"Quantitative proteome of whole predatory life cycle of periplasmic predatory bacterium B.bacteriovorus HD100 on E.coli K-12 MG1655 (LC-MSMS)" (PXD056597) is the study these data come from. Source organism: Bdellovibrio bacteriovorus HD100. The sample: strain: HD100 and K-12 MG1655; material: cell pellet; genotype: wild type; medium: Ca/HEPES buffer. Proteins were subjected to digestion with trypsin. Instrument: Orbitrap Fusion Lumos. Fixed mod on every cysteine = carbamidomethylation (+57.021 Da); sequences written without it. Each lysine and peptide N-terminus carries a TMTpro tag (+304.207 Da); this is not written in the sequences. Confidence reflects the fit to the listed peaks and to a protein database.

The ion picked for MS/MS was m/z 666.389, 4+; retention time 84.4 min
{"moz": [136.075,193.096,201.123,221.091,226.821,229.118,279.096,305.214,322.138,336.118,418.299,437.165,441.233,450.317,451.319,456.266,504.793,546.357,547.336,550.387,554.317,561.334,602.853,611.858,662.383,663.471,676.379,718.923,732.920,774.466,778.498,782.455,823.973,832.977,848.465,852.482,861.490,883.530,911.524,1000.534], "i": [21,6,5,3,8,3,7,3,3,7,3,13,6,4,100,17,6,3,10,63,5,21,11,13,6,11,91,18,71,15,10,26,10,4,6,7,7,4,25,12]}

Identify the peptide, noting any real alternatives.
LQVEHPITEIVTGYDLVK
Posterior probability: 99%

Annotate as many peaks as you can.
[(136.075, "Imm-Y"), (193.096, "GY-CO internal"), (201.123, "VT internal"), (221.091, "GY internal"), (229.118, "VE internal"), (279.096, "YD internal"), (305.214, "cleaved tag"), (322.138, "TGY internal"), (336.118, "GYD internal"), (418.299, "b1"), (437.165, "TGYD internal"), (441.233, "PITE internal"), (451.319, "y1"), (456.266, "b5^2"), (504.793, "b6^2"), (546.357, "b2"), (550.387, "y2"), (554.317, "PITEI internal"), (561.334, "b7^2"), (602.853, "b8-H2O^2"), (611.858, "b8^2"), (663.471, "y3"), (676.379, "b9^2"), (732.920, "b10^2"), (774.466, "b4"), (778.498, "y4"), (782.455, "b11^2"), (823.973, "b12-H2O^2"), (832.977, "b12^2"), (852.482, "b13-H2O^2"), (861.490, "b13^2"), (883.530, "a5"), (911.524, "b5"), (1000.534, "b15^2")]

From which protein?
Pyruvate carboxylase (Bd3861, Q6MGR3), residues 296 to 313.